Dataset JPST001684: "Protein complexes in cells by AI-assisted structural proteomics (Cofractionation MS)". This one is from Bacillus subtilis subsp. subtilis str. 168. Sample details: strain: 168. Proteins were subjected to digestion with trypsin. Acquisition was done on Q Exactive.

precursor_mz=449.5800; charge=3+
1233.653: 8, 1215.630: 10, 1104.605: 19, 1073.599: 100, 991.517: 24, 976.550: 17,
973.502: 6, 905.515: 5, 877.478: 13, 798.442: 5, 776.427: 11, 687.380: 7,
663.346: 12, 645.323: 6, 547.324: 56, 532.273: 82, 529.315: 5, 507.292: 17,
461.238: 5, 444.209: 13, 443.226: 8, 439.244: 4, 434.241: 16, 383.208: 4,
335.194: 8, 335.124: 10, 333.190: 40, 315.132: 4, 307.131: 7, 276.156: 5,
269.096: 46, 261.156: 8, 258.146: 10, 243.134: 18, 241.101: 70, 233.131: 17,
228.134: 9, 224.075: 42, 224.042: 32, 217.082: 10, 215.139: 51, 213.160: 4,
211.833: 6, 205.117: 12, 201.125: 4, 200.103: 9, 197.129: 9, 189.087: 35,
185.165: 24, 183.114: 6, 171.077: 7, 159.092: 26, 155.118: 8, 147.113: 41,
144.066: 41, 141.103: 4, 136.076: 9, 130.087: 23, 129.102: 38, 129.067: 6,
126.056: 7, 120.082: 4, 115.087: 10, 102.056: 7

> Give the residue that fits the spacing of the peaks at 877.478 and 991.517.
The interval measures 114.039 and matches asparagine (N), residue mass 114.043.

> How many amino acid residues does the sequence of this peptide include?
Peptide length = 12 residues.

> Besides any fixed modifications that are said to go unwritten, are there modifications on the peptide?
Nope.

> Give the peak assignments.
y1 at 147.11; y3 at 335.19; y6 at 663.35; y7 at 776.43; y8 at 877.48; y8++ at 439.24; y9 at 991.52; y10 at 1104.61; y11 at 1233.65; b2 at 243.13; y1-H2O at 129.10; y1-NH3 at 130.09; y3-H2O++ at 159.09; y6-H2O at 645.32; y9-H2O at 973.50; y11-H2O at 1215.63; a2 at 215.14; imm. E at 102.06

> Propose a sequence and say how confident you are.
IELNTLGRDTSK - 99%

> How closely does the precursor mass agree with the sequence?
The m/z should be 449.5807 in theory, so the error is -1.5 ppm.

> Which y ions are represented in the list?
y1, y3, y6, y7, y8, y9, y10 and y11.

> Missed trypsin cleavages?
Missed cleavage count: 1; located after R8.

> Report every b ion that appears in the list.
b2.